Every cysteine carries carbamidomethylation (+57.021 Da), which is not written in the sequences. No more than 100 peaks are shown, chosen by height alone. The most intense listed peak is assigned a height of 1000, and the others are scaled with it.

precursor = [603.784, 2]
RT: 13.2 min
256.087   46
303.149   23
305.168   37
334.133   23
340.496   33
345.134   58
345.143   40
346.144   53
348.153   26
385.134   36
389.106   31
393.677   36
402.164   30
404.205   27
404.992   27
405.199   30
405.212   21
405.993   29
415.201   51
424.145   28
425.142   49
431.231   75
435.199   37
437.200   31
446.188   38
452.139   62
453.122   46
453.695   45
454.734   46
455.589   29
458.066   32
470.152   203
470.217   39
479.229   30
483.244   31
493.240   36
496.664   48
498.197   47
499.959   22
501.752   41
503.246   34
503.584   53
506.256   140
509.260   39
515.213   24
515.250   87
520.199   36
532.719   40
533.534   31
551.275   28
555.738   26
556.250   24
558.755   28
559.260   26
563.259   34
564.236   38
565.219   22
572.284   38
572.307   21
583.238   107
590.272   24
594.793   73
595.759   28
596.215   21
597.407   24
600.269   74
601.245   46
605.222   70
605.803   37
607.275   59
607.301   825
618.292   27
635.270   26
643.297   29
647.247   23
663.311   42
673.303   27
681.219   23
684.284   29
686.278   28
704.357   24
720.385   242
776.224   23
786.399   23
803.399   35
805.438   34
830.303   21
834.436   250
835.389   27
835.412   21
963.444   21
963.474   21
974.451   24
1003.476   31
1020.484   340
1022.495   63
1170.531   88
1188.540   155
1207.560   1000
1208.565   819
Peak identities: y5 607.30; y9 1020.48; y7 834.44; y6 720.39; b5-NH3 470.15; y4 506.26; b6-NH3 583.24; b6 600.27; y9-H2O++ 501.75; y9-NH3 1003.48; b7-NH3 684.28; y5-NH3 590.27; y8 963.47
Ranking:
1. GEGENITTTER, 0.99
Mods: none | Molecular formula: C47H79N15O22 | Theoretical neutral mass: 1205.5524 Da | Matched intensity: 32% | Cleavages seen: 6 of 10 | Measured neutral mass: 1205.553 Da

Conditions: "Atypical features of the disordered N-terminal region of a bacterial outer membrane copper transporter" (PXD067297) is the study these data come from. Biological source: Caulobacter vibrioides NA1000. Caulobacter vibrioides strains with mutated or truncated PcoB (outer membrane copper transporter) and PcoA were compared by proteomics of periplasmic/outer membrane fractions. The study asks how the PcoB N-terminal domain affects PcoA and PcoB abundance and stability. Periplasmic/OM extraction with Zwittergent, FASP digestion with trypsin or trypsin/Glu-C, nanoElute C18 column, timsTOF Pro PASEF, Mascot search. Sample conditions: strain: NA1000; medium: PYE. For digestion, trypsin was used. Spectra were acquired on timsTOF Pro.